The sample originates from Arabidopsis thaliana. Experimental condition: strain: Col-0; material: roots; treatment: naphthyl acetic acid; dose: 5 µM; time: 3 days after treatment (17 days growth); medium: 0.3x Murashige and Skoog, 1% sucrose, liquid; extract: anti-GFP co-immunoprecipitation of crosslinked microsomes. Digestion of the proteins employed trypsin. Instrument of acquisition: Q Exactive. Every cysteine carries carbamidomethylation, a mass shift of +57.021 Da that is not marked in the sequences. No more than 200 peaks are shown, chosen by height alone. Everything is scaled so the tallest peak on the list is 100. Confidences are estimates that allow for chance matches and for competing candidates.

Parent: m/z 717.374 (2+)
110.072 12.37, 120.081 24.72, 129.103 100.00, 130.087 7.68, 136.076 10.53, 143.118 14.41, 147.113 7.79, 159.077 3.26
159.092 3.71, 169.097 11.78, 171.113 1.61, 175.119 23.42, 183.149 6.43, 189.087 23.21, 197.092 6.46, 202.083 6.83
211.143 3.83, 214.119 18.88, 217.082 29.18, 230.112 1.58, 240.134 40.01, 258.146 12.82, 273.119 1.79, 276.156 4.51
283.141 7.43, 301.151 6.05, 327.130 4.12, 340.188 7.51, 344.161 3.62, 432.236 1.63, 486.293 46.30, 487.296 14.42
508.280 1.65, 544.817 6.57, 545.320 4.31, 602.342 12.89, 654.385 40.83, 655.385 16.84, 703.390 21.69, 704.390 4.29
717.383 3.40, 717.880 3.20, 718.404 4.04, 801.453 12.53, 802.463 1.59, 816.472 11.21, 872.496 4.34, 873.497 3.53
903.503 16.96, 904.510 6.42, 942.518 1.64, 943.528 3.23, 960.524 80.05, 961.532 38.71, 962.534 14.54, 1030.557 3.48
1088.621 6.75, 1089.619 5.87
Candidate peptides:
* SEEKGSLTGLAWR - 99%
Modified residues: none | Monoisotopic mass: 1432.7310 Da | Bond coverage: 9 of 12 | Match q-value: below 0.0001
Fragment matches:
* 175.119 = y1
* 432.236 = y3
* 602.342 = y5
* 703.390 = y6
* 816.472 = y7
* 903.503 = y8
* 960.524 = y9
* 1088.621 = y10
* 544.817 = y10^2
* 217.082 = b2
* 942.518 = y9-H2O
* 189.087 = a2
* 240.134 = internal GSL-H2O
* 258.146 = internal GSL
* 159.092 = imm. W
* 545.320 = y10^2 M+1
* 704.390 = y6 M+1
* 904.510 = y8 M+1
* 961.532 = y9 M+1
* 962.534 = y9 M+2
* 1089.619 = y10 M+1